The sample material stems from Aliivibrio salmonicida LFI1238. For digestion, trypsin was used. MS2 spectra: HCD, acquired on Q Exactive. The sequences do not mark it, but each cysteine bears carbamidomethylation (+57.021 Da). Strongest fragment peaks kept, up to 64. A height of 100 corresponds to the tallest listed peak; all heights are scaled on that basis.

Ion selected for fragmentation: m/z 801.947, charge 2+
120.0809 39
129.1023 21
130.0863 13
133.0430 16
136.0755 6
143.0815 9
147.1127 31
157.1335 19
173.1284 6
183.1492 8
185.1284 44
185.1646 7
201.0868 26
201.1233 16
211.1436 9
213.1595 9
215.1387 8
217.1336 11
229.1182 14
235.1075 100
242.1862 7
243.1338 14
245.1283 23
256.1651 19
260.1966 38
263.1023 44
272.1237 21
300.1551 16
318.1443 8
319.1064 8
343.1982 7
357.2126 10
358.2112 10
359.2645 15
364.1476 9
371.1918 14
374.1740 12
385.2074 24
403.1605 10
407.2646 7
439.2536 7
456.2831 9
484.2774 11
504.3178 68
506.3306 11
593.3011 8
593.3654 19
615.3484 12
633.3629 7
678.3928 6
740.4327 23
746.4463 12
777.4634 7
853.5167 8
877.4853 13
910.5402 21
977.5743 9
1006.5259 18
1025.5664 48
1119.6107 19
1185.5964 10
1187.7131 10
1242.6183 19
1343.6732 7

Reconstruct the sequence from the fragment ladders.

The 2+ precursor at m/z 801.947 corresponds to a neutral mass of 1601.879 Da.

The y series goes from the C-terminus, and its starting value is water plus a proton (19.018):
y1 147.1127: +128.0949 = K
y2 260.1966: +113.0839 = L/I
y3 407.2646: +147.0680 = F
y4 504.3178: +97.0532 = P
y5 633.3629: +129.0451 = E
y6 746.4463: +113.0834 = L/I
y7 877.4853: +131.0390 = M
y8 1006.5259: +129.0406 = E
y9 1119.6107: +113.0848 = L/I
Intact peptide (MH+) less the final y ion: 483.28 = a gap of unknown composition

With a proton (1.007) as the starting point, the b ladder from the N-terminus reads:
b2 185.1284: +184.1211 = a gap that could be A + L/I
b3 256.1651: +71.0367 = A
b4 385.2074: +129.0423 = E
b5 484.2774: +99.0700 = V

Reading, N- to C-terminus: [gap 184.1211]AEVLEMLEPFLK (unresolved stretches are given as masses). L = Leu or Ile.

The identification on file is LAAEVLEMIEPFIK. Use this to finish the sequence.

LA weighs 184.121, for the gap of 184.1211.
Its calculated mass is 1601.874 Da, and the precursor gives 1601.879.

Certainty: 99%
Interpreted peaks: y1 147.11, y2 260.20, y3 407.26, y4 504.32, y5 633.36, y6 746.45, y7 877.49, y8 1006.53, y9 1119.61, b2 185.13, b3 256.17, b4 385.21, b5 484.28, y1-H2O 129.10, y1-NH3 130.09, y2-H2O 242.19, y5-H2O 615.35, a2 157.13, a4 357.21, a5 456.28, int(AAE) 272.12, int(AEV) 300.16, int(PFI) 358.21, int(AAEV) 371.19, int(LEM) 374.17, Imm-F 120.08
Likely also present: EVTSPLSLVITAFAR (2+, m/z 802.45): b2 229.12, y6 678.39, y7 777.46, y9 977.57, y11 1187.71